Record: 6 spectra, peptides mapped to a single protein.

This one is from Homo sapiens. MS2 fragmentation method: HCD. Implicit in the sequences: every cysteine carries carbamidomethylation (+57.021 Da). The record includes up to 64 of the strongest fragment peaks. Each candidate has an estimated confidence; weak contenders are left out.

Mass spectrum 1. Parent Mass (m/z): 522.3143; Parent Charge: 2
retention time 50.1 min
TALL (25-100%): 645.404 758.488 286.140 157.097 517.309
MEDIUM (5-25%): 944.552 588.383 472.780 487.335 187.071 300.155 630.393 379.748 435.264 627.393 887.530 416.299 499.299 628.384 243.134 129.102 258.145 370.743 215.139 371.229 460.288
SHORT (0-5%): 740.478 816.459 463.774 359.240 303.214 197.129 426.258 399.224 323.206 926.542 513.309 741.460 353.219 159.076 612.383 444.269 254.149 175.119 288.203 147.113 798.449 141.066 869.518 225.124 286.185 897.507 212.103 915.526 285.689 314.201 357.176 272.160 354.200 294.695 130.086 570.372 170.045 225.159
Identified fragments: 147.11 [y1], 303.21 [y2], 416.30 [y3], 487.34 [y4], 588.38 [y5], 294.70 [y5 2+], 645.40 [y6], 323.21 [y6 2+], 758.49 [y7], 379.75 [y7 2+], 887.53 [y8], 444.27 [y8 2+], 944.55 [y9], 472.78 [y9 2+], 157.10 [b2], 286.14 [b3], 399.22 [b4], 897.51 [b9], 130.09 [y1-NH3], 286.19 [y2-NH3], 570.37 [y5-H2O], 285.69 [y5-H2O 2+], 627.39 [y6-H2O], 628.38 [y6-NH3], 314.20 [y6-H2O 2+], 740.48 [y7-H2O], 741.46 [y7-NH3], 370.74 [y7-H2O 2+], 869.52 [y8-H2O], 435.26 [y8-H2O 2+], 926.54 [y9-H2O], 463.77 [y9-H2O 2+], 129.10 [a2], 258.15 [a3], 371.23 [a4], 513.31 [precursor-H2O 2+], 141.07 [int GT-H2O], 159.08 [int GT], 187.07 [int GE], 215.14 [int EL-CO], 225.12 [int EL-H2O], 243.13 [int EL], 254.15 [int LGT-H2O], 272.16 [int LGT], 300.16 [int GEL], 357.18 [int GELG]
Sequence: VGELGTALRK - 99%

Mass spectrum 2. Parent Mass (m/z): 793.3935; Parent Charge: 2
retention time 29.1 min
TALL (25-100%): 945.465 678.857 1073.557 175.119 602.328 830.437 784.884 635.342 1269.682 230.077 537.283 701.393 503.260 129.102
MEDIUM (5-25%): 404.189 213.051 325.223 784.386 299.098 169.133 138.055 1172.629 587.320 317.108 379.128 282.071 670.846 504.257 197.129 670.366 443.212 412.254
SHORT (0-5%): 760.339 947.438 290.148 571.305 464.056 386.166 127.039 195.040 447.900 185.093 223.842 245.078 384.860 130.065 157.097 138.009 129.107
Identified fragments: 175.12 [y1], 290.15 [y2], 404.19 [y3], 503.26 [y4], 602.33 [y5], 701.39 [y6], 830.44 [y7], 945.47 [y8], 1073.56 [y9], 537.28 [y9 2+], 1172.63 [y10], 1269.68 [y11], 635.34 [y11 2+], 678.86 [y12 2+], 230.08 [b2], 317.11 [b3], 213.05 [b2-NH3], 299.10 [b3-H2O], 784.39 [precursor-H2O 2+], 784.88 [precursor-NH3 2+], 157.10 [int SP-CO], 169.13 [int PV-CO], 185.09 [int SP], 197.13 [int PV], 245.08 [int DE], 325.22 [int PVK], 412.25 [int SPVK], 443.21 [int DEVV]
Sequence: NDSPVKDEVVVNDR - 99%

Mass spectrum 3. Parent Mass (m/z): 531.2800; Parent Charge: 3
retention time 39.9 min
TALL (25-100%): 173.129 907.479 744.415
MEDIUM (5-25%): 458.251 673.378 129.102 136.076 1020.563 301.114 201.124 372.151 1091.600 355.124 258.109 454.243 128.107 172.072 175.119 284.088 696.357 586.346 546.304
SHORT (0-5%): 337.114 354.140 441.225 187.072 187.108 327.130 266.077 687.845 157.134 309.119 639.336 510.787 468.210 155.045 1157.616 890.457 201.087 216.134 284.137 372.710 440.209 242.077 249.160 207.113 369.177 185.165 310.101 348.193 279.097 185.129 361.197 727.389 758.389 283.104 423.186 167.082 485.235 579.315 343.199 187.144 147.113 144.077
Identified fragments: 175.12 [y1], 361.20 [y2], 458.25 [y3], 586.35 [y4], 673.38 [y5], 744.42 [y6], 372.71 [y6 2+], 907.48 [y7], 454.24 [y7 2+], 1020.56 [y8], 510.79 [y8 2+], 1091.60 [y9], 546.30 [y9 2+], 639.34 [y11 2+], 696.36 [y12 2+], 201.12 [b2], 441.23 [y3-NH3], 727.39 [y6-NH3], 890.46 [y7-NH3], 687.85 [y12-NH3 2+], 173.13 [a2], 144.08 [int NG-CO], 157.13 [int AI-CO], 172.07 [int NG], 185.13 [int AI], 187.07 [int GE], 201.09 [int EA], 216.13 [int SK], 258.11 [int GEA], 283.10 [int NGE-H2O], 284.14 [int PW], 301.11 [int NGE], 348.19 [int AIY], 372.15 [int NGEA], 136.08 [imm Y]
Sequence: SINGEAIYASKPWR - 99%

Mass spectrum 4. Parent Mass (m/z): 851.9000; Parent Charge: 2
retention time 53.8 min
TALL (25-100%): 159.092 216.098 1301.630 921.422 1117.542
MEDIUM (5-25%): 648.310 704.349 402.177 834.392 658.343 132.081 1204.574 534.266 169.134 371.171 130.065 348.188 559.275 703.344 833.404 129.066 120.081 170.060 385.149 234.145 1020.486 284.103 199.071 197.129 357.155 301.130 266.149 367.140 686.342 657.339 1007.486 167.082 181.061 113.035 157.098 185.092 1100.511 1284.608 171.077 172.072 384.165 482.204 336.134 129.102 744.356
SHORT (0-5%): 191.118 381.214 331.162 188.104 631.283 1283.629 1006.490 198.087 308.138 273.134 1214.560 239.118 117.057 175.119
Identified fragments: 234.15 [y2], 348.19 [y3], 534.27 [y4], 648.31 [y5], 834.39 [y6], 921.42 [y7], 1020.49 [y8], 1117.54 [y9], 559.28 [y9 2+], 1204.57 [y10], 1301.63 [y11], 744.36 [y12 2+], 216.10 [b2], 402.18 [b3], 129.10 [y1-H2O], 331.16 [y3-NH3], 631.28 [y5-NH3], 1100.51 [y9-NH3], 1283.63 [y11-H2O], 1284.61 [y11-NH3], 198.09 [b2-H2O], 199.07 [b2-NH3], 384.17 [b3-H2O], 385.15 [b3-NH3], 482.20 [b4-NH3], 188.10 [a2], 157.10 [int PS-CO], 167.08 [int PS-H2O], 169.13 [int PV-CO], 185.09 [int PS], 197.13 [int PV], 273.13 [int NW-CO], 301.13 [int NW], 371.17 [int WPS], 381.21 [int PSPV], 159.09 [imm W]
Sequence: TNWPSPVSWNWNSK - 99%

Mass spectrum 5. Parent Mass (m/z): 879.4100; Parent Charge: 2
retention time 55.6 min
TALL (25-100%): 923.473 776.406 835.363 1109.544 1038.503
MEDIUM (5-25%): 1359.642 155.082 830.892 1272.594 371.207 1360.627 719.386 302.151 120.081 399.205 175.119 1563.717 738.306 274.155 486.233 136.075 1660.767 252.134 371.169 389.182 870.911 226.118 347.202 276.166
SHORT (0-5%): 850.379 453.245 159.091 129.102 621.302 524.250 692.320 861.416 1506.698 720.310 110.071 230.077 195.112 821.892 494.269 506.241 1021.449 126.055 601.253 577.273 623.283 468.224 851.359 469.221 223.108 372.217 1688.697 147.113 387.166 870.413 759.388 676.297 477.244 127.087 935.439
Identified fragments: 175.12 [y1], 347.20 [y3], 494.27 [y4], 719.39 [y6], 776.41 [y7], 923.47 [y8], 1038.50 [y9], 1109.54 [y10], 1272.59 [y11], 1359.64 [y12], 1506.70 [y13], 1563.72 [y14], 1660.77 [y15], 830.89 [y15 2+], 195.11 [b2], 252.13 [b3], 399.21 [b4], 486.23 [b5], 835.36 [b8], 477.24 [y4-NH3], 759.39 [y7-NH3], 821.89 [y15-H2O 2+], 468.22 [b5-H2O], 1021.45 [b10-H2O], 371.21 [a4], 870.41 [precursor-H2O 2+], 870.91 [precursor-NH3 2+], 127.09 [int PG-CO], 155.08 [int PG], 226.12 [int PQ], 302.15 [int PGF], 389.18 [int PGFS], 623.28 [int PGFSYA], 120.08 [imm F], 136.08 [imm Y]
Sequence: PPGFSYADFGPQFTAR - 90%

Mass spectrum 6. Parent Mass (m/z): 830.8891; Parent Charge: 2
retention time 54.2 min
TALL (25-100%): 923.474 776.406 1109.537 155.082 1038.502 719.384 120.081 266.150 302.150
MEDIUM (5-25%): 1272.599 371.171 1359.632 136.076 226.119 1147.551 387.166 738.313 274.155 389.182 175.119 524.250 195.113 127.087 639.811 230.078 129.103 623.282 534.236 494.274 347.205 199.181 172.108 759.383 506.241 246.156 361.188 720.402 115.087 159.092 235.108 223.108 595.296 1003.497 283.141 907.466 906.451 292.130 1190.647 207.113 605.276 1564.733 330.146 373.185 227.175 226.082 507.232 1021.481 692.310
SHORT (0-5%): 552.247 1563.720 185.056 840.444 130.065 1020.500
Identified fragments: 175.12 [y1], 246.16 [y2], 347.21 [y3], 494.27 [y4], 719.38 [y6], 776.41 [y7], 923.47 [y8], 1038.50 [y9], 1109.54 [y10], 1272.60 [y11], 1359.63 [y12], 1563.72 [y14], 155.08 [b2], 302.15 [b3], 389.18 [b4], 552.25 [b5], 623.28 [b6], 738.31 [b7], 759.38 [y7-NH3], 906.45 [y8-NH3], 1021.48 [y9-NH3], 371.17 [b4-H2O], 534.24 [b5-H2O], 605.28 [b6-H2O], 127.09 [a2], 274.16 [a3], 361.19 [a4], 524.25 [a5], 207.11 [int FS-CO], 226.12 [int PQ], 235.11 [int FS], 283.14 [int GPQ], 292.13 [int GFS], 373.19 [int PQF], 120.08 [imm F], 136.08 [imm Y], 1564.73 [y14 iso1]
Sequence: PGFSYADFGPQFTAR - 99%

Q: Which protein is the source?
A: Tissue alpha-L-fucosidase (FUCA1, P04066).

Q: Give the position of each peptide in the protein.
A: PPGFSYADFGPQFTAR (98-113), PGFSYADFGPQFTAR (99-113), TNWPSPVSWNWNSK (143-156), VGELGTALRK (165-174), NDSPVKDEVVVNDR (251-264), SINGEAIYASKPWR (363-376).

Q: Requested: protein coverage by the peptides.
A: 68 of 466 residues, which is 15%.